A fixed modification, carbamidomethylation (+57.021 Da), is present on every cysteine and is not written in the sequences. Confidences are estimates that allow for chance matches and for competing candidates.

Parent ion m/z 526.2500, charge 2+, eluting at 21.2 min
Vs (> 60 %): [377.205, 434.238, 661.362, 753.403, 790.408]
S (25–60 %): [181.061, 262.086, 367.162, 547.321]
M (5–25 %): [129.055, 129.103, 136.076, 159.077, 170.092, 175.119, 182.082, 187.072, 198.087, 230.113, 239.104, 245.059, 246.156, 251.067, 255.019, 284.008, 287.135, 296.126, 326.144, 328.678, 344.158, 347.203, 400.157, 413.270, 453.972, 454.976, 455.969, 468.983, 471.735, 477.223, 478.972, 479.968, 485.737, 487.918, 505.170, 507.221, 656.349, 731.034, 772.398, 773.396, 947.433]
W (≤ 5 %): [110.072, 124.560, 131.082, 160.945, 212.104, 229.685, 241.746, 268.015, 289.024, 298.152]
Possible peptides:
  NM[Oxidation]ENISTAR | 99%
Modifications: oxidation on M2
Chemical formula: C40H70N14O17S
Calculated monoisotopic mass: 1050.4764 Da
Precursor error: +8.6 ppm
Explained intensity: 39%
Bonds covered: 7 of 8
Taxon: Homo sapiens
Assignments:
790.408 → y7
434.238 → y4
661.362 → y6
262.086 → b2
547.321 → y5
198.087 → b2-CH4SO
347.203 → y3
772.398 → y7-H2O
175.119 → y1
505.170 → b4
245.059 → b2-NH3
246.156 → y2

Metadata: Material from Homo sapiens was analysed. Tandem mass spectra were obtained by HCD.